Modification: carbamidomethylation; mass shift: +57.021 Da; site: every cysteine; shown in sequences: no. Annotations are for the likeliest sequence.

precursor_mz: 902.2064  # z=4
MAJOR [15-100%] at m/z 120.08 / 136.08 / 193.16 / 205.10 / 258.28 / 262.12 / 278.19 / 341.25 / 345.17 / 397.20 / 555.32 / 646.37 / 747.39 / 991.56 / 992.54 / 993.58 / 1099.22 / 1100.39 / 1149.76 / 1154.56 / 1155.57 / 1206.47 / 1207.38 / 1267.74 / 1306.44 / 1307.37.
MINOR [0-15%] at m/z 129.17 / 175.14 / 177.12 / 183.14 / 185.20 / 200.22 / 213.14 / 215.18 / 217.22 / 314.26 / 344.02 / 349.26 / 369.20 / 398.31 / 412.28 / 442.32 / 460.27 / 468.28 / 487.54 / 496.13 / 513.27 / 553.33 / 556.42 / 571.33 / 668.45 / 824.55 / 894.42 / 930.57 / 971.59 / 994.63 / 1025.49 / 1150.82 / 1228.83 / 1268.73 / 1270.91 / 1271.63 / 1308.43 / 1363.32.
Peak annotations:
- 175.14: y1 +R
- 345.17: y3 +AV
- 460.27: y4 +D
- 646.37: y5 +W
- 747.39: y6 +T
- 894.42: y7 +F
- 991.56: y8 +P
- 1154.56: y9 +Y
- 1267.74: y10 +L
- 1099.22: y18 2+
- 1206.47: y20 2+ +IT
- 1271.63: y21 2+ +E
- 1363.32: y23 2+ +LA
- 205.10: b2 +FG
- 262.12: b3 +G
- 496.13: b5 +YA
- 177.12: a2
- 397.20: a4
- 120.08: imm F
- 136.08: imm Y
- 992.54: y8 isotope
- 1155.57: y9 isotope
- 1268.73: y10 isotope
Proposed sequence: FGGYAQSGLLAEITPDKAFQ(+0.98)DKLYPFTWDAVR
P(correct): 0.60
Alternatives: FGGYAQSGLLAEITPDKAFQDKLYPFTWDAVR via the M+1 peak [0.20]
The 1 Da shift has two readings: isotope or deamidation.

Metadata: The sample was sourced from Escherichia coli. Sample details: material: cell pellet; medium: Mueller-Hinton II broth; time: overnight culture. The enzyme used for digestion was trypsin. Data were collected with HCD fragmentation on Orbitrap Fusion Lumos. Fragment tolerance: 0.5 m/z.